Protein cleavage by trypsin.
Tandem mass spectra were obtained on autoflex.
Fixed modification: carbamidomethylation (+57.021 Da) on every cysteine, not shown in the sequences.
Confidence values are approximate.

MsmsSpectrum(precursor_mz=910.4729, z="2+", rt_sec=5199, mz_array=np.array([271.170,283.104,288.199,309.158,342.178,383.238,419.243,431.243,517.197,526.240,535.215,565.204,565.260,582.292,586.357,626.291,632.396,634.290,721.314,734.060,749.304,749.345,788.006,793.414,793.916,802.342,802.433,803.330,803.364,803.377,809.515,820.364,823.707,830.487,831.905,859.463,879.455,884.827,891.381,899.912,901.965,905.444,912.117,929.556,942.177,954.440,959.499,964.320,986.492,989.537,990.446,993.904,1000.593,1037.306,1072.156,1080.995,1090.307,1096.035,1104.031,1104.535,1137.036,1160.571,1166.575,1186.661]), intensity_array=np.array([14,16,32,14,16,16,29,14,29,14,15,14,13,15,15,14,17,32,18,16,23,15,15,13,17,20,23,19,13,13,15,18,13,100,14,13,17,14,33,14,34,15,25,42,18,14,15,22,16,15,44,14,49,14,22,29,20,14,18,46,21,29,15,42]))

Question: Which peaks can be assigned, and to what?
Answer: 288.20 = y2, 419.24 = y3, 517.20 = b5-H2O, 535.22 = b5, 634.29 = b6, 721.31 = a7, 749.30 = b7, 793.41 = y16²⁺, 793.92 = y16²⁺ M+1, 802.34 = b8-H2O, 803.33 = b8-NH3, 830.49 = y8, 891.38 = b9, 901.97 = p-NH3²⁺, 929.56 = y9, 990.45 = b10, 1000.59 = y10, 1186.66 = y12

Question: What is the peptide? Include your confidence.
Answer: SFGQDVDAAVGAALVMLR
Assignment confidence: firm, 99%
Alternative assignments: none close

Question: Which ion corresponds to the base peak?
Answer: The ion observed at m/z 830.487 is y8. It represents the last 8 residues (GAALVMLR), charge 1+.